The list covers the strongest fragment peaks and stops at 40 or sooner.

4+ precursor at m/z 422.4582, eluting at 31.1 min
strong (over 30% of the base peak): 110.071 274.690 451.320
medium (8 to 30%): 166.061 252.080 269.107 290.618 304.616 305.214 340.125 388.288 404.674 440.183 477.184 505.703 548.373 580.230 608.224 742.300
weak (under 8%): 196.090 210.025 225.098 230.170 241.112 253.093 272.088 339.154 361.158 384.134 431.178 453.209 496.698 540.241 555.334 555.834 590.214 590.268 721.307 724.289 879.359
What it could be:
1) MHDSHLSSDEPK[TMTpro] - firm
Modifications: a TMTpro tag on K12
Elemental formula: C64[13C]7H112N18[15N]2O25S
Cleavages seen: 8 of 11
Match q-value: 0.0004
From protein: Excitatory amino acid transporter 2 (Slc1a2, P43006)
Protein positions: 18-29
Species: Mus musculus
Neutral mass: 1685.804 Da
Order not fixed by the main ion series: M1-H2, S4-H5, S8-D9
Labelled peaks: 110.071: H immonium, 225.098: SH internal, 253.093: HD internal, 269.107: b2, 274.690: y2++, 304.616: b5++, 305.214: intact tag, 340.125: HDS internal, 361.158: b6++, 384.134: b3, 404.674: b7++, 451.320: y1, 453.209: DSHL internal, 477.184: HDSH internal, 496.698: b9-H2O++, 505.703: b9++, 548.373: y2, 580.230: a5, 590.214: b5-H2O, 608.224: b5, 721.307: b6

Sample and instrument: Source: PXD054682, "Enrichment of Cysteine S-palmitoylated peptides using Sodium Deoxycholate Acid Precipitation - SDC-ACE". Organisms in this study: Acyrthosiphon pisum and Mus musculus. Experimental condition: material: tissue membrane protein fraction (pooled TMT mix of six tissues); tmt channels: kidney, heart, brain, liver, brown adipose tissue, white adipose tissue (2 replicates each), tissue mixture; extract: SDC-ACE enriched de-palmitoylated peptides; method: TMTpro labelling, high pH RP fractionation, Orbitrap Exploris 480, HCD; fraction: high pH fraction 05. Protein digestion was performed with trypsin. Fragmented by HCD.